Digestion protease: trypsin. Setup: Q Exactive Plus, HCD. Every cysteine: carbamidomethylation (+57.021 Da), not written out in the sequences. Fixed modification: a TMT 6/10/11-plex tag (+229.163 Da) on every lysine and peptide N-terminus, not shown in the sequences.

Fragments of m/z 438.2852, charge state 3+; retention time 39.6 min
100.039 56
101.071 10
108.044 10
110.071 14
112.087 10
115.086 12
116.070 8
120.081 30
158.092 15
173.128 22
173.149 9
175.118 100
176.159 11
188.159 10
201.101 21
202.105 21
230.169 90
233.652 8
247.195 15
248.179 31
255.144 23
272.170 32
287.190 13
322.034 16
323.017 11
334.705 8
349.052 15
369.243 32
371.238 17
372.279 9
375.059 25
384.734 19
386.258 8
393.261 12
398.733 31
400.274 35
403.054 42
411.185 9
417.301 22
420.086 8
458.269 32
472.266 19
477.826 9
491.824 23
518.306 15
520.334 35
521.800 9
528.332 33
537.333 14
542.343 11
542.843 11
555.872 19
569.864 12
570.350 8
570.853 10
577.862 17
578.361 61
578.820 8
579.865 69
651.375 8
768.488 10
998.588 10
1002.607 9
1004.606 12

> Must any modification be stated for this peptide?
No reportable modification.

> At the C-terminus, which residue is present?
Arginine, symbol R.

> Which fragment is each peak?
mz,ion
175.118,y1
393.261,y5++
287.190,b1
400.274,b2
528.332,b3
491.824,b5++
520.334,b6++
569.864,b7++
158.092,y1-NH3
768.488,y5-NH3
372.279,a2
101.071,immonium Q
112.087,immonium R-NH3
230.169,whole tag

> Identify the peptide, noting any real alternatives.
GLQPKGVR - very strong